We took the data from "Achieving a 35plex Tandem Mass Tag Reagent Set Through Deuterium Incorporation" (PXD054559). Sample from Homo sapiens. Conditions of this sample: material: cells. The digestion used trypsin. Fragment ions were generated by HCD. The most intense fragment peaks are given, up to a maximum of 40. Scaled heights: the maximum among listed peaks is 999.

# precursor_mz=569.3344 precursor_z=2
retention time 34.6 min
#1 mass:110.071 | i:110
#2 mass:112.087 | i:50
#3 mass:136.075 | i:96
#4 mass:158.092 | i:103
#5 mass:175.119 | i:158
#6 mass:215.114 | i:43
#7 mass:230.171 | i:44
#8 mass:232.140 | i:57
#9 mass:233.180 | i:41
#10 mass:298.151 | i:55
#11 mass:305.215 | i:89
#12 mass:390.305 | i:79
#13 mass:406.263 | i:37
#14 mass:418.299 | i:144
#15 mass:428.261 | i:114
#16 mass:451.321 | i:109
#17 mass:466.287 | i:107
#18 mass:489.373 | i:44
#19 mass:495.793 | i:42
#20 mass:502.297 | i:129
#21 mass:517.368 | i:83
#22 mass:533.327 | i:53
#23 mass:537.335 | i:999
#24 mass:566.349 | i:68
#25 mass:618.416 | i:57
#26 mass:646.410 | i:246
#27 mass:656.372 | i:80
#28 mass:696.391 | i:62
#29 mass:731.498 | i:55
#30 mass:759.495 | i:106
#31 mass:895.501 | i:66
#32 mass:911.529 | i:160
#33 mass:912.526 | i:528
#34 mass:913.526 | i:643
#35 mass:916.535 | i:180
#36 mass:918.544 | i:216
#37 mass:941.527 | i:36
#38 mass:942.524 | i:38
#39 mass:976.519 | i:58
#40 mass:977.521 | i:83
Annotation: 175.119 -> y1 +R, 232.140 -> y2 +G, 418.299 -> b1 +[TMTpro]-I, 517.368 -> b2 +V, 646.410 -> b3 +E, 759.495 -> b4 +L, 158.092 -> y1-NH3, 215.114 -> y2-NH3, 428.261 -> y4-CH4SO, 656.372 -> y6-CH4SO, 390.305 -> a1, 489.373 -> a2, 618.416 -> a3, 731.498 -> a4, 537.335 -> parent-CH4SO^2, 112.087 -> imm R-NH3, 305.215 -> tag ion
Best candidate: [TMTpro]-IVELM[Oxidation]GR, 99%
Modifications: a TMTpro tag on the N-terminus and oxidation on M5 | Chemical formula: C43[13C]7H89N11[15N]2O14S | Mass error: -0.5 ppm | Matched intensity: 46% | Protein's organism: Homo sapiens | Neutral mass: 1136.654 Da